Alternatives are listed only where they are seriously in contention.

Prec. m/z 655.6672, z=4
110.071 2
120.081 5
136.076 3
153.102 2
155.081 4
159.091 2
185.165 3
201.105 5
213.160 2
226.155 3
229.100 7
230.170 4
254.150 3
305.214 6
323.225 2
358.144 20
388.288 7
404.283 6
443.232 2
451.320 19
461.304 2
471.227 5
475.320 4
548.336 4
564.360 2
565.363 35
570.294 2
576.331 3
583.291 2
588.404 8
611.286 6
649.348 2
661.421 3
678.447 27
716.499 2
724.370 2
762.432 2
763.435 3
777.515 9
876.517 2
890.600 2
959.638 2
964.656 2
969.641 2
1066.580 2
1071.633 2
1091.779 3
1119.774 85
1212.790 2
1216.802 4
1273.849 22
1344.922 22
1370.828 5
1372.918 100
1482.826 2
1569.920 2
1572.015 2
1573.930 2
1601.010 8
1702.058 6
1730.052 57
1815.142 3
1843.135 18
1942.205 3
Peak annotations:
451.320: y1
565.363: y2
678.447: y3
777.515: y4
890.600: y5
404.283: b1
475.320: b2
588.404: b3
1119.774: b5
1273.849: b7
1372.918: b8
1601.010: b10
1730.052: b11
1843.135: b12
1942.205: b13
548.336: y2-NH3
661.421: y3-NH3
1091.779: a5
1344.922: a8
1702.058: a11
1815.142: a12
155.081: PG internal
185.165: IV-CO internal
201.105: PM-CO internal
213.160: IV internal
229.100: PM internal
254.150: PGV internal
358.144: PME internal
471.227: PMEI internal
570.294: PMEIV internal
611.286: PGVPME internal
716.499: AIVK(+304.21) internal
305.214: tag ion
Candidates:
1) (+304.21)-VAIVK(+304.21)PGVPMEIVLNK(+304.21), probability 0.99
Chemical formula: C103[13C]21H214N22[15N]6O29S | Precursor error: +0.7 ppm | Bonds covered: 12 of 15 | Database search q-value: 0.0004 | Order not fixed by the main ion series: V4-K5, P6-G7, P9-M10

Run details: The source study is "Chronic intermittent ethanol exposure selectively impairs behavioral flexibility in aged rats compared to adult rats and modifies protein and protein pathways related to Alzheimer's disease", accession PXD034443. Species: Rattus norvegicus. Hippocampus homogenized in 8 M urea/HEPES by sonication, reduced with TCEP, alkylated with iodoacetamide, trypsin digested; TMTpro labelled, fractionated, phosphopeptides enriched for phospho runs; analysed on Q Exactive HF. Experimental condition: material: hippocampus; time: young adult (8 weeks old at start); tmt mix: ethanol gavage and water gavage rats; fraction: 23. The protease here was trypsin. MS instrument: Q Exactive HF.